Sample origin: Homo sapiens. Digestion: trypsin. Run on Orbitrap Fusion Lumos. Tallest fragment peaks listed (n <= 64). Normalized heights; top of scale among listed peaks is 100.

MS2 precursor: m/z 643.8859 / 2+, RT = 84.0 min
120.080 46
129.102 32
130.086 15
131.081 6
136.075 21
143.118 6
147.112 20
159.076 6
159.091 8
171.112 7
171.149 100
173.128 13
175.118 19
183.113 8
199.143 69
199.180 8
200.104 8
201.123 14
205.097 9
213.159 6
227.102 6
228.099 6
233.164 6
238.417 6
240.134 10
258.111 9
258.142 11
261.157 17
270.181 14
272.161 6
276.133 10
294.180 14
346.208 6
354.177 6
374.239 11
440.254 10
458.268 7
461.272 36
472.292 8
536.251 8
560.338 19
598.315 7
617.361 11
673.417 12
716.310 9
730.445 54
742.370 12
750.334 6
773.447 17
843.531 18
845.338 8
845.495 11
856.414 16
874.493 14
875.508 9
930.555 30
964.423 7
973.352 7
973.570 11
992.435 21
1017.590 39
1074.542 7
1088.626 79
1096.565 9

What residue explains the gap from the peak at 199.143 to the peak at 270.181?
gap=71.038; residue=alanine (A); residue mass=71.037

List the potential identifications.
VVASSLGLVSLGGK
Est. probability: 0.99

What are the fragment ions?
y1-H2O	129.102
y1-NH3	130.086
AS-CO internal	131.081
VA-CO internal	143.118
y1	147.112
AS internal	159.076
VA internal	171.112
a2	171.149
SL-CO internal	173.128
SL-H2O internal	183.113
b2	199.143
SL internal	201.123
LV internal	213.159
VAS-H2O internal	240.134
VAS internal	258.142
y3	261.157
b3	270.181
y4	374.239
y5	461.272
y6	560.338
y7	673.417
y8	730.445
y9	843.531
y10	930.555
y11	1017.590
y12	1088.626

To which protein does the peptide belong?
Serpin H1 (SERPINH1, P50454), residues 73 to 86.

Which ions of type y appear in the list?
y1, y3, y4, y5, y6, y7, y8, y9, y10, y11 and y12.

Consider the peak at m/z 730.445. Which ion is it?
The ion y8 gives the peak at m/z 730.445; it corresponds to the last 8 residues (GLVSLGGK), charge 1+.